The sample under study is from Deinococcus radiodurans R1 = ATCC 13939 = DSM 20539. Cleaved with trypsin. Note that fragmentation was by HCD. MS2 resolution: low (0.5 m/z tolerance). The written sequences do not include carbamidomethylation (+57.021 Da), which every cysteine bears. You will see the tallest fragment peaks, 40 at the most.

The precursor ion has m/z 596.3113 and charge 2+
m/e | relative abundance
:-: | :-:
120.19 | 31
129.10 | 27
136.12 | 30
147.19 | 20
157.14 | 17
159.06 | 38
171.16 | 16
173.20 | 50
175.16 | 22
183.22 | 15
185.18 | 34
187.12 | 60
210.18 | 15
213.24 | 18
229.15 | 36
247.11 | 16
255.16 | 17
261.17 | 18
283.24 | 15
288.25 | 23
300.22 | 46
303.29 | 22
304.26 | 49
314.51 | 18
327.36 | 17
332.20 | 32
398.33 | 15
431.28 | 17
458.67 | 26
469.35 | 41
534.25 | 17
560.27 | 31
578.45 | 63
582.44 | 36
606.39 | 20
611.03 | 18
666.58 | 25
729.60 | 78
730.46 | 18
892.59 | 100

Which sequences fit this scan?
DALYFLHAGGK (confident)

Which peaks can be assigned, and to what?
120.19  Imm-F
129.10  y1-H2O
136.12  Imm-Y
147.19  y1
159.06  a2
187.12  b2
261.17  y3
300.22  b3
332.20  y4
469.35  y5
582.44  y6
729.60  y7
730.46  y7 isotope
892.59  y8

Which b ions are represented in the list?
b2 and b3.

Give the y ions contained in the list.
y1, y3, y4, y5, y6, y7 and y8.